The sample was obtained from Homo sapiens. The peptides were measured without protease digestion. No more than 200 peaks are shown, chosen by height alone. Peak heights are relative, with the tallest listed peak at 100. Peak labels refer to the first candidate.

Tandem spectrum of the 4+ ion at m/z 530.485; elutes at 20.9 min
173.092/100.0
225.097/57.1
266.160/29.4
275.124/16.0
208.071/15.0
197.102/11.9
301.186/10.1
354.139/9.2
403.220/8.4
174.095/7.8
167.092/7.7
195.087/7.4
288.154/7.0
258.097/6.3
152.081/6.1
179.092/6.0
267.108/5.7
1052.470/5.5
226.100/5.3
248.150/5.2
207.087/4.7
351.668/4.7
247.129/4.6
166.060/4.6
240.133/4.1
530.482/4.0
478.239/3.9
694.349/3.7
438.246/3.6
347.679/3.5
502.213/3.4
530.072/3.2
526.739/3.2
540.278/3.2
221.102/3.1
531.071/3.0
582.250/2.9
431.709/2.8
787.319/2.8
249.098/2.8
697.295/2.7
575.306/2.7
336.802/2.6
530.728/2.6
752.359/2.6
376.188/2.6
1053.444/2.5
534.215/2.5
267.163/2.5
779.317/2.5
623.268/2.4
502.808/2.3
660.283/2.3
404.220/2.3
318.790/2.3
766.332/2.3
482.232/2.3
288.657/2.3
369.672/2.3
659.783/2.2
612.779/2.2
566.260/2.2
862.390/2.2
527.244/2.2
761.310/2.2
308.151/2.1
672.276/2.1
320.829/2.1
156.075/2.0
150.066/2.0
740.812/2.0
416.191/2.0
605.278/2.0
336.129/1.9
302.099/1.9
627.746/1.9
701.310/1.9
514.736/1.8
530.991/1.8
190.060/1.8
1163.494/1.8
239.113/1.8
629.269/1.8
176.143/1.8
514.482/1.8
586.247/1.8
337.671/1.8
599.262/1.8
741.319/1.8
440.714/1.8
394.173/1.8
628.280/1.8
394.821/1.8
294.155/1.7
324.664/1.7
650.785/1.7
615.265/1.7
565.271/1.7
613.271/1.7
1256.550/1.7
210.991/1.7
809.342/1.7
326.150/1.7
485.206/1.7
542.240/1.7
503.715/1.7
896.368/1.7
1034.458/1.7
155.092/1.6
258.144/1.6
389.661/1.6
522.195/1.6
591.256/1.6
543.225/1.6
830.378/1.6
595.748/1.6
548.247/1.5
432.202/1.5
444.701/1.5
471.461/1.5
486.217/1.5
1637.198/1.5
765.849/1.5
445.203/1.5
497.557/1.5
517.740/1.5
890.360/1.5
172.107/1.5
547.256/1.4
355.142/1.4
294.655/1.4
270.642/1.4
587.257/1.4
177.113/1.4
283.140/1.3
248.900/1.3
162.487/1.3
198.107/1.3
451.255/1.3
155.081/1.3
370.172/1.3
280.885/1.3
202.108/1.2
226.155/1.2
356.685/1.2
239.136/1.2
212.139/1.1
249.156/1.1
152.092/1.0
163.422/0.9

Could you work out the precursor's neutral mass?
Neutral mass = 4 × (m/z − 1.00728) = 2117.911 Da.

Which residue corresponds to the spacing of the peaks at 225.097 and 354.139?
gap=129.042; residue=glutamate (E); residue mass=129.043

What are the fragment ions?
173.09 y2+
301.19 y3+
438.25 y4+
575.31 y5+
288.15 y5++
356.69 y6++
612.78 y12++
497.56 y14+++
225.10 b2+
354.14 b3+
482.23 b4+
629.27 b5+
766.33 b6+
534.22 b9++
155.08 y2-H2O+
752.36 y7-NH3+
517.74 y10-H2O++
207.09 b2-H2O+
336.13 b3-H2O+
565.27 b5-CH4SO+
197.10 a2+
326.15 a3+
514.48 parent-CH4SO++++
530.48 parent++++
167.09 internal-GH-CO
195.09 internal-GH
226.16 internal-KP
239.11 internal-HE-CO
240.13 internal-EK-H2O
247.13 internal-HH-CO
249.10 internal-HE-H2O
258.14 internal-EK
266.16 internal-HK
267.11 internal-HE
275.12 internal-HH
302.10 internal-EGD
403.22 internal-HHK
540.28 internal-HHHK
542.24 internal-HEKM(ox)
566.26 internal-PGHHH
694.35 internal-PGHHHK
174.10 y2+ iso1
198.11 a2+ iso1
226.10 b2+ iso1
267.16 internal-HK iso1
288.66 y5++ iso1
355.14 b3+ iso1
404.22 internal-HHK iso1
514.74 parent-CH4SO++++ iso1
530.73 parent++++ iso1

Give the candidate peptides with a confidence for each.
SHEKM(ox)HEGDEGPGHHHKPG
Chance of being right: 98%

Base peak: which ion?
m/z 173.092 represents y2+, namely the last 2 residues (PG), charge 1+.